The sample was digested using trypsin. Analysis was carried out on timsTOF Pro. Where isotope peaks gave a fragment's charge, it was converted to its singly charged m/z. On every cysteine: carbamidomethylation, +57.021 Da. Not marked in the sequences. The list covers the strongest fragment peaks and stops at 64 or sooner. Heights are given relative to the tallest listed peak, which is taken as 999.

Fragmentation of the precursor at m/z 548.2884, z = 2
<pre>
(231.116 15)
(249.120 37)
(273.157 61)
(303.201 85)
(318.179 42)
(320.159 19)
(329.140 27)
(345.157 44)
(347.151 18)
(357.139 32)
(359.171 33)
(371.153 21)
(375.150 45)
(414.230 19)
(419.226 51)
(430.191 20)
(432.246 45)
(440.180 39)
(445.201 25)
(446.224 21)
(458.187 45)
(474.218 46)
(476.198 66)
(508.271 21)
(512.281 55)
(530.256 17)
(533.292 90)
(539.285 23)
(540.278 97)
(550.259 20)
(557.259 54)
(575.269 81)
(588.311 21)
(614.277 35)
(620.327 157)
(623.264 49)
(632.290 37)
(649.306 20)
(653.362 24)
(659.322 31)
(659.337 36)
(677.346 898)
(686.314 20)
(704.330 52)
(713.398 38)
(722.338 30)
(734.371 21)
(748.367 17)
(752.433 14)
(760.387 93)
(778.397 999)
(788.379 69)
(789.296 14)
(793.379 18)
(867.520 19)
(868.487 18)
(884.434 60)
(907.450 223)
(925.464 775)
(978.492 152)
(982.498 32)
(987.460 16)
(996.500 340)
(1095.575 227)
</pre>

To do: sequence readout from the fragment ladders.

The precursor has m/z 548.2884 and charge 2+, which gives a neutral mass of 1094.562 Da.

y series, reading in from the C-terminus, initial value water plus a proton (19.018):
y 303.201: +284.183 = perhaps K + R (order unknown)
y 432.246: +129.045 = E
y 533.292: +101.046 = T
y 620.327: +87.035 = S
y 677.346: +57.019 = G
y 778.397: +101.051 = T
y 925.464: +147.067 = F
y 996.500: +71.036 = A
Delta (MH+ - last y): 99.07 = V

Stepping through the b ions from the N-terminus, beginning from a proton (1.007):
b 318.179: +317.172 = a stretch that the mass alone does not identify
b 419.226: +101.047 = T
b 793.379: +374.153 = a stretch that the mass alone does not identify
The whole peptide (MH+ - H2O) lies 284.18 above the last b ion, matching perhaps K + R (order unknown)

Putting the steps together: VAFTGSTE[gap 284.183]. This is not a full sequence.

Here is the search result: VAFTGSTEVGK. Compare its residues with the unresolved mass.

- VGK: calculated 284.185, observed 284.183
Peptide mass: 1094.561 Da (calculated).

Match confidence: almost certain
Peak labels:
* 778.397 = y8
* 677.346 = y7
* 925.464 = y9
* 996.500 = y10
* 1095.575 = precursor
* 907.450 = y9-H2O
* 620.327 = y6
* 978.492 = y10-H2O
* 760.387 = y8-H2O
* 533.292 = y5
* 303.201 = y3
* 419.226 = b4
* 432.246 = y4
* 375.150 = int GSTE
* 318.179 = b3
* 659.337 = y7-H2O
* 539.285 = precursor-H2O^2+
* 414.230 = y4-H2O
* 320.159 = int AFT
* 793.379 = b8